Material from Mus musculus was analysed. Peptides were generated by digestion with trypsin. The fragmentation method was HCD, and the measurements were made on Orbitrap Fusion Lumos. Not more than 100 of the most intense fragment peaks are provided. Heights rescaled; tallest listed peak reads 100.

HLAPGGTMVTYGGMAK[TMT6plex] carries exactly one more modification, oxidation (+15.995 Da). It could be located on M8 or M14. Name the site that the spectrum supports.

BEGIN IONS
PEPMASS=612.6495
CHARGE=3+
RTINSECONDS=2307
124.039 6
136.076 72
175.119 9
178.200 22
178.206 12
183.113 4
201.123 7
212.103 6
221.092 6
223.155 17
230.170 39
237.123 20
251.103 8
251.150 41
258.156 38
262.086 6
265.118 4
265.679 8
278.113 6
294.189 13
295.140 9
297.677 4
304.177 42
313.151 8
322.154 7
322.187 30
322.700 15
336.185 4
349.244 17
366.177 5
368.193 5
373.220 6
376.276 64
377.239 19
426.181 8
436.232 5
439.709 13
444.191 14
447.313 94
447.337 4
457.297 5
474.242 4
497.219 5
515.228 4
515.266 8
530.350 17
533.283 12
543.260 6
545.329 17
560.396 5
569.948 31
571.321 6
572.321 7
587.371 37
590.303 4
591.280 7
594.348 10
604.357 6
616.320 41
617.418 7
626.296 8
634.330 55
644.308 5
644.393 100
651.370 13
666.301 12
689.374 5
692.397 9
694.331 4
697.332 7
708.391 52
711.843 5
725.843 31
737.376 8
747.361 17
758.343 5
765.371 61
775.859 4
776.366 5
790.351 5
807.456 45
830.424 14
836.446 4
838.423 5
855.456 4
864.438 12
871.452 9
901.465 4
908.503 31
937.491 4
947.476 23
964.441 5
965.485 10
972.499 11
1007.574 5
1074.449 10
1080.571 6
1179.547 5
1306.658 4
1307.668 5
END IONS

Modified at M14: HLAPGGTMVTYGGM[Oxidation]AK[TMT6plex]. A fit to y4+ at 651.370, y5+ at 708.391 and b8+ at 765.371 is obtained with M14 and not with M8.

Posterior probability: 0.99
Marked peaks: 136.076: imm(Y), 183.113: internal VT-H2O, 201.123: internal VT, 212.103: internal PGG, 221.092: internal YG, 223.155: a2+, 230.170: tag ion, 237.123: internal TY-CO, 251.150: b2+, 262.086: internal GGM[Oxidation], 265.118: internal TY, 265.679: y3-CH4SO++, 278.113: internal YGG, 294.189: a3+, 297.677: y3++, 304.177: b3-H2O+, 313.151: internal PGGT, 322.187: b3+, 376.276: y1+, 436.232: y6++, 444.191: internal PGGTM, 447.313: y2+, 474.242: b10-H2O++, 530.350: y3-CH4SO+, 533.283: b6+, 543.260: internal PGGTMV, 587.371: y4-CH4SO+, 594.348: y3+, 616.320: b7-H2O+, 634.330: b7+, 644.393: y5-CH4SO+, 651.370: y4+, 708.391: y5+, 737.376: a8+, 747.361: b8-H2O+, 765.371: b8+, 807.456: y6-CH4SO+, 836.446: a9+, 864.438: b9+, 871.452: y6+, 908.503: y7-CH4SO+, 937.491: a10+, 947.476: b10-H2O+, 965.485: b10+, 972.499: y7+, 1007.574: y8-CH4SO+